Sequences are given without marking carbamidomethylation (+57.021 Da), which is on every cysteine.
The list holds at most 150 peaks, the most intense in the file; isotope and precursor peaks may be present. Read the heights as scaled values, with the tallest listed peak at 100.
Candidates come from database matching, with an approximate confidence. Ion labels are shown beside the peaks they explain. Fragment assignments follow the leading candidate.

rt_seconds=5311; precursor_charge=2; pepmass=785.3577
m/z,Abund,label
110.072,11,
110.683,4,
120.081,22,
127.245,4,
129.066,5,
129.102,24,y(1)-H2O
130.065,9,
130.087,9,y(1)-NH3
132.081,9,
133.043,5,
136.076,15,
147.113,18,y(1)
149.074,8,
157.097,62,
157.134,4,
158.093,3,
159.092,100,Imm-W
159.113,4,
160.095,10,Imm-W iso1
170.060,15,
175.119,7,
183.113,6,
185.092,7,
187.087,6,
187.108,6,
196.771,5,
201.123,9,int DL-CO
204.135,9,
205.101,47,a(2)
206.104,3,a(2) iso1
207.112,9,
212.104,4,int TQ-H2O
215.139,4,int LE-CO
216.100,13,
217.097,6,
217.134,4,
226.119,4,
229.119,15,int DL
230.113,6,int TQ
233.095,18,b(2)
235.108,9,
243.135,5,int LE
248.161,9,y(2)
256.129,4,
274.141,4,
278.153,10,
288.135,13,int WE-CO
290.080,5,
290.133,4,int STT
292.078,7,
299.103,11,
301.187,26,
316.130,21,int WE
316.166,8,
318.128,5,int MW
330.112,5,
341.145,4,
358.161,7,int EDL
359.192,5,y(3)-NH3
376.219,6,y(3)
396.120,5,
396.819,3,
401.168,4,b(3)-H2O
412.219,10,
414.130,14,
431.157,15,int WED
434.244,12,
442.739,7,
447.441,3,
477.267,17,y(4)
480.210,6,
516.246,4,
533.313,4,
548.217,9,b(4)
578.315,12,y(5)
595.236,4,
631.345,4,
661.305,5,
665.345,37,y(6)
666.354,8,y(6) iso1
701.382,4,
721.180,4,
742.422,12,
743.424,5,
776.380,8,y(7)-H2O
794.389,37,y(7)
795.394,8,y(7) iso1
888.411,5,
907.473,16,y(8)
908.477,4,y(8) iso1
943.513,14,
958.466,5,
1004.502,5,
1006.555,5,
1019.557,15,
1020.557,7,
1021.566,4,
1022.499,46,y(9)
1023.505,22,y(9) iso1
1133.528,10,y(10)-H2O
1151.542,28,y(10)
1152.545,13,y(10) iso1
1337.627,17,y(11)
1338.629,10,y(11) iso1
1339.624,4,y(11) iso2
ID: TMWEDLESTTQTK
Chance of being right: 0.99
PTMs: none; Cleavages seen: 11 of 12; Protein match: Spectrin beta chain (LOC127373463, A0A8C4HQD9); Organism: Dicentrarchus labrax; Residues the ladder does not order: T1-M2

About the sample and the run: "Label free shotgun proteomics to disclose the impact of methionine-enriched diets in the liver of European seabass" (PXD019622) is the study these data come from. Sample from Dicentrarchus labrax. European seabass juveniles were fed plant-based diets with four dietary methionine levels (0.77%, 1%, 1.36% and 1.66% w/w; 1% is the reference diet) for 85 days in triplicate tanks. Liver proteomes of three fish per tank (nine per diet) were compared by label-free shotgun proteomics to assess the hepatic response to methionine supplementation. Sample conditions: material: liver; time: 85 days of feeding. Proteolytic enzyme: trypsin. MS instrument: Q Exactive.